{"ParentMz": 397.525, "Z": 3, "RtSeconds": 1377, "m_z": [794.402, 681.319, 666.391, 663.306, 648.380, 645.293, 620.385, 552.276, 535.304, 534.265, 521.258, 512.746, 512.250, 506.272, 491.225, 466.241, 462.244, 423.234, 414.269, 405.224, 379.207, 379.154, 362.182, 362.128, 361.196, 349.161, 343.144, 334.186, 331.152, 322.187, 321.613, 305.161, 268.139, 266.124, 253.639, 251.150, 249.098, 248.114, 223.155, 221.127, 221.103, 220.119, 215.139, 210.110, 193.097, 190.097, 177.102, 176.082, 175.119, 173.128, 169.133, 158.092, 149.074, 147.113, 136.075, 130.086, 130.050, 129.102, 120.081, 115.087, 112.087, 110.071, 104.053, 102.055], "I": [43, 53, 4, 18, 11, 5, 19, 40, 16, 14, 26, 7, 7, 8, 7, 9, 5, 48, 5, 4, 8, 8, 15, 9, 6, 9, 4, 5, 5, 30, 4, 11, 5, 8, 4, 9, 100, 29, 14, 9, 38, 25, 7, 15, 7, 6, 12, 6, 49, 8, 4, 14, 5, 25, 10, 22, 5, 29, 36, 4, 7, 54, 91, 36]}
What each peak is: 104.05 [imm. M], 110.07 [imm. H], 681.32 [y5], 175.12 [y1], 423.23 [y3], 794.40 [y6], 552.28 [y4], 102.06 [imm. E], 120.08 [imm. F], 322.19 [y2], 521.26 [y8-H2O++], 663.31 [y5-H2O], 158.09 [y1-NH3], 223.16 [internal HI-CO], 534.27 [y4-H2O], 305.16 [y2-NH3], 251.15 [internal HI], 266.12 [internal QH], 379.21 [internal QHI], 379.15 [b3-H2O], 112.09 [imm. R-NH3], 405.22 [y3-H2O]
Likeliest peptide: MQHIEETFR
Reliability: 0.99
Also possible: nothing close
Mods: none; Molecular formula: C51H79N15O16S; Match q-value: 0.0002; Source protein: Complement C3 isoform X1 (LOC106564830, A0A1S3L7F1); Taxon: Salmo salar; Precursor neutral mass: 1189.553 Da; Stretches of unproven order: M1-H3

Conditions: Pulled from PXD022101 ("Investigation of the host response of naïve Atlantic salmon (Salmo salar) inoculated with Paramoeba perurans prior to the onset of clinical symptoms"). Sample source (organism): Salmo salar. Sample conditions: material: blood serum. The digest was prepared with trypsin. MS2 spectra: HCD, acquired on Q Exactive.